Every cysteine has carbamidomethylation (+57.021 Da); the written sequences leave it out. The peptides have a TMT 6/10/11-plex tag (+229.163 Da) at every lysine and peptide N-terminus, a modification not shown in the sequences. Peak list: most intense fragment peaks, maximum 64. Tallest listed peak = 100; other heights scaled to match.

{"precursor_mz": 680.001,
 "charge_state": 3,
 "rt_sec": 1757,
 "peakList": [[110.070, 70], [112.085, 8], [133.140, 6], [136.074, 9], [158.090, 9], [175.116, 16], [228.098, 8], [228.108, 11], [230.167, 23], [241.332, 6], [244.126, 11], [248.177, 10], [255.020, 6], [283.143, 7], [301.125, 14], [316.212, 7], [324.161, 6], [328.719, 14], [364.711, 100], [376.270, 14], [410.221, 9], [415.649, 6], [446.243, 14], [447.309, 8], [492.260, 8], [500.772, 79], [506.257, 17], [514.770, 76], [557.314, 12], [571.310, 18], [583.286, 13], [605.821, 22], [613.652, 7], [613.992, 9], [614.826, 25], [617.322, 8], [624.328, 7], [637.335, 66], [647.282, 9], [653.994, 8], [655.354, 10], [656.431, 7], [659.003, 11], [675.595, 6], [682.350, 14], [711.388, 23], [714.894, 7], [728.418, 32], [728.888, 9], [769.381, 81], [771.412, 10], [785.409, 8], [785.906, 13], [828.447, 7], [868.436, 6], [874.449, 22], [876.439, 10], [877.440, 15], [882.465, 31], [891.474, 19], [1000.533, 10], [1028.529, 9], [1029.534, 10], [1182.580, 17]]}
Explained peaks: 364.711: b4++, 514.770: b6++, 110.070: Imm-H, 728.418: b4+, 614.826: b8++, 230.167: cleaved tag, 711.388: b4-NH3+, 605.821: b8-H2O++, 874.449: b5-NH3+, 891.474: b5+, 571.310: b7++, 506.257: b6-NH3++, 175.116: y1+, 446.243: b5++, 301.125: YH internal, 785.906: b11++ 13C, 1029.534: b6+ 13C, 655.354: b9-H2O++, 1000.533: a6+, 647.282: y10-NH3++, 1028.529: b6+, 158.090: y1-NH3+, 136.074: Imm-Y, 785.409: b11++, 112.085: Imm-R-NH3, 316.212: a1+
Rank 1: NRLDYHISVQNM(ox)M(ox)R
How sure: 0.99
Competing matches: nothing close
Calculated mass: 2037.0087 Da | Explained intensity: 51% | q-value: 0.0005 | Protein match: ATP synthase peripheral stalk subunit b, mitochondrial (Atp5pb, Q9CQQ7) | Position in protein: 195-208 | Observed mass: 2036.981 Da | Stretches of unproven order: N1-D4, V9-N11

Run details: This one is from Mus musculus. Sample details: run type: fraction series; material: striatum; mixed conditions: vehicle + L-dopa and sitagliptin + L-dopa; fraction: fraction 01. The proteins had been digested by trypsin. MS2 spectra: HCD, acquired on Orbitrap Exploris 240.